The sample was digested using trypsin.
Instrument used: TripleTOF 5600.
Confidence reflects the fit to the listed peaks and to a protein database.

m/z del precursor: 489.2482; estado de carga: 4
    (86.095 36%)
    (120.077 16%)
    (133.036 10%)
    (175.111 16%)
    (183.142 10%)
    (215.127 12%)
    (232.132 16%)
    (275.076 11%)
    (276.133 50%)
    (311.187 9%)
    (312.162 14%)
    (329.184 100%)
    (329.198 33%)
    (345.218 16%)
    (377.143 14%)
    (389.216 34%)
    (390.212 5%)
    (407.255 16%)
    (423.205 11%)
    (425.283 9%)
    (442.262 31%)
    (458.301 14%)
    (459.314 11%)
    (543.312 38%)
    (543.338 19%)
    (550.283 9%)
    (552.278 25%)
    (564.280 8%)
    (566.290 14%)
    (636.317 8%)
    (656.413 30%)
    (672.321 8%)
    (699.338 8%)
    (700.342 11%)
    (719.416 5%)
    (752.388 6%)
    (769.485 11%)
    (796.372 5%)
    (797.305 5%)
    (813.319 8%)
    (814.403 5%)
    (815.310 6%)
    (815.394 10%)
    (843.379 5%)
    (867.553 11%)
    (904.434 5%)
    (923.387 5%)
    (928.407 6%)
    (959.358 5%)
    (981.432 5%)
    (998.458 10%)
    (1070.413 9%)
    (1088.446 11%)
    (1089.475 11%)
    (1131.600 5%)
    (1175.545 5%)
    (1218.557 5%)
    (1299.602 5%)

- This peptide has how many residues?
  Residue count: 16.

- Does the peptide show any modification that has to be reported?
  Yes, it carries carbamidomethylation on C8.

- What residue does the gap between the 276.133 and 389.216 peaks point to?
  With a residue mass of 113.084, leucine or isoleucine (L/I) matches the gap of 113.083.

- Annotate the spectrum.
  86.095: imm L/I
120.077: imm F
276.133: b2
312.162: y3-NH3
329.198: y3
377.143: int FDN
389.216: b3
543.312: y5
552.278: b4
656.413: y6
699.338: b5
769.485: y7
796.372: b6-H2O
928.407: b7
1070.413: b8-H2O
1088.446: b8

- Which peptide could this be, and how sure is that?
  FQIYFDNC[Carbamidomethyl]PLLTIPGR, probability 99%

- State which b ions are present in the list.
  b2, b3, b4, b5, b7 and b8.

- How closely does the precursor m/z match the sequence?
  The calculated m/z equals 489.2527; accordingly, the error equals -9.3 ppm.